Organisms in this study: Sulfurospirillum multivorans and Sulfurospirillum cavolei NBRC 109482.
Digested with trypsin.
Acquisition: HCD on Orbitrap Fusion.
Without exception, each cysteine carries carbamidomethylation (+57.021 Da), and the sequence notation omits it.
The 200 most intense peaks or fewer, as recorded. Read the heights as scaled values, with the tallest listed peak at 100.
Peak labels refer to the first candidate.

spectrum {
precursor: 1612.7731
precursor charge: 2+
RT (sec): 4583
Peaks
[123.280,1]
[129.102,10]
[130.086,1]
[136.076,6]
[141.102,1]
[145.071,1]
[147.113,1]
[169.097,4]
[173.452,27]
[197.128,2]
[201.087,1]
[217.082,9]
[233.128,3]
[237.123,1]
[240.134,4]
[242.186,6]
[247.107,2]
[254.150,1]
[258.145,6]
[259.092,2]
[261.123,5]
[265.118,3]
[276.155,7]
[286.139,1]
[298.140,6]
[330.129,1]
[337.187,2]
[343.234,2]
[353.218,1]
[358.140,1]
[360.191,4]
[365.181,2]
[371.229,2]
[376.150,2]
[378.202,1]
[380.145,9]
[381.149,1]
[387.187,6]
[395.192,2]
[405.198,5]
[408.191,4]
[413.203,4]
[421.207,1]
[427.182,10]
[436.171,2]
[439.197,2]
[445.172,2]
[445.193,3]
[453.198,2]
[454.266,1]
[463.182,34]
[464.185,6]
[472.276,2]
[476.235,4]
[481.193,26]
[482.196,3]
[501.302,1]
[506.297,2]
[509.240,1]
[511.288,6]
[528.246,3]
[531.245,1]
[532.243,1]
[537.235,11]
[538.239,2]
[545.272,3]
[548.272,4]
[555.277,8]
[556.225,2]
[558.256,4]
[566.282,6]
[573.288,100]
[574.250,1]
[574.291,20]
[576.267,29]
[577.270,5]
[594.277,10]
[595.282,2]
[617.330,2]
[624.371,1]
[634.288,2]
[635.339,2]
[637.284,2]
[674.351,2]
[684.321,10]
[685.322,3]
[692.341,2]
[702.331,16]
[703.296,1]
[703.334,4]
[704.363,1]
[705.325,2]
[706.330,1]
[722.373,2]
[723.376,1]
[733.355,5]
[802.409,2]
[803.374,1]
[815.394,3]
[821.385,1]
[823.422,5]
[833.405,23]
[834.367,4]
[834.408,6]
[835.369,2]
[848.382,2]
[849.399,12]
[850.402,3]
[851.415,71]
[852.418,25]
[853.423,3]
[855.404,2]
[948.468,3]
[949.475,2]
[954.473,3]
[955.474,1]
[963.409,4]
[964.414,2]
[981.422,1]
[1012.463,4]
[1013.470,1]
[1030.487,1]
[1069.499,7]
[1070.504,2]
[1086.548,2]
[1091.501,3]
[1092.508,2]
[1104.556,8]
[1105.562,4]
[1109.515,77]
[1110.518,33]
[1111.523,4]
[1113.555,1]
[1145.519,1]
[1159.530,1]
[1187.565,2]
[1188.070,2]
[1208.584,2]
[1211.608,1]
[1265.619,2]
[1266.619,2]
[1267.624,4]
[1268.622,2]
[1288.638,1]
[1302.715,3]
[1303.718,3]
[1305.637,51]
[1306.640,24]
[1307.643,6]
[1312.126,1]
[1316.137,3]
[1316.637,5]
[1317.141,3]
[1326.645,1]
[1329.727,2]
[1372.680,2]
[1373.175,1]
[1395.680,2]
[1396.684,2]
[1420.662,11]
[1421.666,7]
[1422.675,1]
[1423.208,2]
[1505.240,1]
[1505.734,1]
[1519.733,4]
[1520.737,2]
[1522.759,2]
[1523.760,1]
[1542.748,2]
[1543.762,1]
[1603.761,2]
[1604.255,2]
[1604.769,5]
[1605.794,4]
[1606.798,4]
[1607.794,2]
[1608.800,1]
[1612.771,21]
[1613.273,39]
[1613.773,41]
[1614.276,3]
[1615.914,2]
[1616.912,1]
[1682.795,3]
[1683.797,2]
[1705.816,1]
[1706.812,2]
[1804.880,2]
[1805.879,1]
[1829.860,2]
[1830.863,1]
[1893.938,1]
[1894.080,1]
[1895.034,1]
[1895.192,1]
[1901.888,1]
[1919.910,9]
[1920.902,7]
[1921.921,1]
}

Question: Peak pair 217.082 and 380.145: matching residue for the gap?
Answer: The interval measures 163.063 and matches tyrosine (Y), residue mass 163.063.

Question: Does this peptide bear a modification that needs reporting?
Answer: No reportable modification.

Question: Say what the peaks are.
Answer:
129.102,y1-H2O
130.086,y1-NH3
136.076,imm Y
141.102,PA-CO internal
147.113,y1
169.097,PA internal
197.128,PV internal
201.087,AE internal
217.082,b2
233.128,PY-CO internal
237.123,YT-CO internal
242.186,IK internal
247.107,YT-H2O internal
254.150,PGV internal
258.145,y2-H2O
259.092,EE internal
261.123,PY internal
265.118,YT internal
276.155,y2
298.140,EPA internal
330.129,AEE internal
343.234,TIK internal
353.218,IKE-H2O internal
360.191,VPY internal
371.229,IKE internal
378.202,YTI internal
380.145,b3
381.149,b3 13C
387.187,y3-H2O
405.198,y3
408.191,PYF internal
427.182,EPAE internal
439.197,YQF internal
453.198,a4
463.182,b4-H2O
464.185,b4-H2O 13C
472.276,TIKE internal
476.235,y4
481.193,b4
482.196,b4 13C
506.297,YTIK internal
537.235,PYFE internal
538.239,PYFE internal 13C
545.272,PGVYQ internal
555.277,y5-H2O
566.282,a5
573.288,y5
574.291,y5 13C
576.267,b5-H2O
577.270,b5-H2O 13C
594.277,b5
595.282,b5 13C
634.288,PYFEP internal
684.321,y6-H2O
685.322,y6-H2O 13C
692.341,PGVYQF internal
702.331,y6
703.334,y6 13C
704.363,b6-H2O
705.325,PYFEPA internal
706.330,PYFEPA internal 13C
722.373,b6
723.376,b6 13C
733.355,PVPYFE internal
823.422,a7
833.405,b7-H2O
834.408,b7-H2O 13C
849.399,y7
850.402,y7 13C
851.415,b7
852.418,b7 13C
853.423,b7 13C2
948.468,b8
949.475,b8 13C
1012.463,y8
1013.470,y8 13C
1086.548,b10-H2O
1091.501,y9-H2O
1092.508,y9-H2O 13C
1104.556,b10
1105.562,b10 13C
1109.515,y9
1110.518,y9 13C
1111.523,y9 13C2
1187.565,y20 2+
1188.070,y20 2+ 13C
1208.584,y10
1267.624,b11
1268.622,b11 13C
1305.637,y11
1306.640,y11 13C
1307.643,y11 13C2
1316.137,y22 2+
1316.637,y22 2+ 13C
1317.141,y22 2+ 13C2
1372.680,y23 2+
1373.175,y23 2+ 13C
1395.680,b12
1396.684,b12 13C
1420.662,y12
1421.666,y12 13C
1422.675,y12 13C2
1423.208,y24 2+
1519.733,y13
1520.737,y13 13C
1542.748,b13
1543.762,b13 13C
1603.761,parent-H2O 2+
1604.255,parent-H2O 2+ 13C
1604.769,parent-H2O 2+ 13C2
1612.771,parent 2+
1613.273,parent 2+ 13C
1613.773,parent 2+ 13C2
1614.276,parent 2+ 13C3
1682.795,y14
1683.797,y14 13C
1705.816,b14
1706.812,b14 13C
1804.880,b15
1805.879,b15 13C
1829.860,y15
1830.863,y15 13C
1901.888,b16-H2O
1919.910,b16
1920.902,b16 13C
1921.921,b16 13C2

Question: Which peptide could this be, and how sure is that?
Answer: SEYTIKEPGVYQFYVDPVPYFEPAEEK (confidence 0.99)

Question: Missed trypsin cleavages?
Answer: No cut occurred after K6, so the count is 1.

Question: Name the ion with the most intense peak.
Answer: mz=573.288; ion=y5; description=the last 5 residues (PAEEK), charge 1+

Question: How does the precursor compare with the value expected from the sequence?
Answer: Theory gives m/z 1612.7712; the error is then +1.2 ppm.